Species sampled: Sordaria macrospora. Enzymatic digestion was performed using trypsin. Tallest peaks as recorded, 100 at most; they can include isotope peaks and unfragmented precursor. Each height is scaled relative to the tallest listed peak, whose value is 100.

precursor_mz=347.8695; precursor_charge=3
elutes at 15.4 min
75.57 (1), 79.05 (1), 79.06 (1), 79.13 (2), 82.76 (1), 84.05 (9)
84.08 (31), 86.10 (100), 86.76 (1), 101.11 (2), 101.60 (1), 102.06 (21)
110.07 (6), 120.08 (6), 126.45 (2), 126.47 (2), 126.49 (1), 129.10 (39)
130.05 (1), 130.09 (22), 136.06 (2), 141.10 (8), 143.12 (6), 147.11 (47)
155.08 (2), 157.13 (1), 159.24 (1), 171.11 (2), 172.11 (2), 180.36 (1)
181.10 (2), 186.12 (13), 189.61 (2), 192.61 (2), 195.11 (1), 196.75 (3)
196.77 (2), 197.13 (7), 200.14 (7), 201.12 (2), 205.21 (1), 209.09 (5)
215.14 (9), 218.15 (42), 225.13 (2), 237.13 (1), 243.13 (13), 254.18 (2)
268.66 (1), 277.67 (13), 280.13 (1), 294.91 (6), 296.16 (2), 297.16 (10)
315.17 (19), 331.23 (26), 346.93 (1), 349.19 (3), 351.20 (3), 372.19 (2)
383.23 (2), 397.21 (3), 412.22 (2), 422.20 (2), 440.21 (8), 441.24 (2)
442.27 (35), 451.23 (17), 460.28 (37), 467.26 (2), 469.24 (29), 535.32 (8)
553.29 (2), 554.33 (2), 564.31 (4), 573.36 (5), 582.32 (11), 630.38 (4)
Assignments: 147.11 y1+ +K, 218.15 y2+ +A, 331.23 y3+ +L, 460.28 y4+ +E, 573.36 y5+ +L, 630.38 y6+ +G, 186.12 b2+ +GK, 315.17 b3+ +E, 412.22 b4+ +P, 469.24 b5+ +G, 582.32 b6+ +L, 129.10 y1-H2O+, 130.09 y1-NH3+, 200.14 y2-H2O+, 201.12 y2-NH3+, 442.27 y4-H2O+, 297.16 b3-H2O+, 451.23 b5-H2O+, 564.31 b6-H2O+, 441.24 a5+, 554.33 a6+, 143.12 internal GL-CO, 155.08 internal PG, 171.11 internal GL, 215.14 internal LE-CO, 225.13 internal LE-H2O, 243.13 internal LE, 397.21 internal EPGL, 84.05 imm. E-H2O, 84.08 imm. K-NH3, 86.10 imm. L/I, 101.11 imm. K, 102.06 imm. E
Rank 1: GKEPGLELAK
Match probability: 99%
Mods: none
Precursor error: +0.1 ppm
Explained intensity: 82%
Precursor neutral mass: 1040.587 Da
Residues the ladder does not order: G1-K2